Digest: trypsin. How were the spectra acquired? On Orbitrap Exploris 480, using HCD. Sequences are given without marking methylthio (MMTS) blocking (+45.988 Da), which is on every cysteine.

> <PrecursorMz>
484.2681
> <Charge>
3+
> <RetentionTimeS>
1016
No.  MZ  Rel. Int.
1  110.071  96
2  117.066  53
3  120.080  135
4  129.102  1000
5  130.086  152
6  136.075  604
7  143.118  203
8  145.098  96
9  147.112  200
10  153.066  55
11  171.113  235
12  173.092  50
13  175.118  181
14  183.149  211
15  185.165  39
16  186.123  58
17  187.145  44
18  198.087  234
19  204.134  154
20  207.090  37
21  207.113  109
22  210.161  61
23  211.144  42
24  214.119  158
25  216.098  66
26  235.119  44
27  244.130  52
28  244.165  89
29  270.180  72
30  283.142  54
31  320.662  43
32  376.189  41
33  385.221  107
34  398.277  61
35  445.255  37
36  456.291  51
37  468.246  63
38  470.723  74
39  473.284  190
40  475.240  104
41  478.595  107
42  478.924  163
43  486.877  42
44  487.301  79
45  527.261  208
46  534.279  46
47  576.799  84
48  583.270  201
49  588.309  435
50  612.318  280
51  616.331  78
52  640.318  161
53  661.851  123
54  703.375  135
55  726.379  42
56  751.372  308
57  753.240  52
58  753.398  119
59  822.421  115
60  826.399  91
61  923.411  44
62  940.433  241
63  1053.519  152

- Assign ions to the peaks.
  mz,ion
147.11,y1 +K
204.13,y2 +G
468.25,y4 +TY
583.27,y5 +D
826.40,y7 +DK
940.43,y8 +N
470.72,y8++
1053.52,y9 +I
527.26,y9++
576.80,y10++ +V
612.32,y11++ +A
661.85,y12++ +V
398.28,b4
129.10,y1-H2O
130.09,y1-NH3
186.12,y2-H2O
923.41,y8-NH3
210.16,b2-H2O
211.14,b2-NH3
478.60,p-NH3+++
270.18,internal-VAV
136.08,imm(Y)
478.92,p-NH3+++ 13C

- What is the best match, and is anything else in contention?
  1) KVAVINDKDTYGK - 99%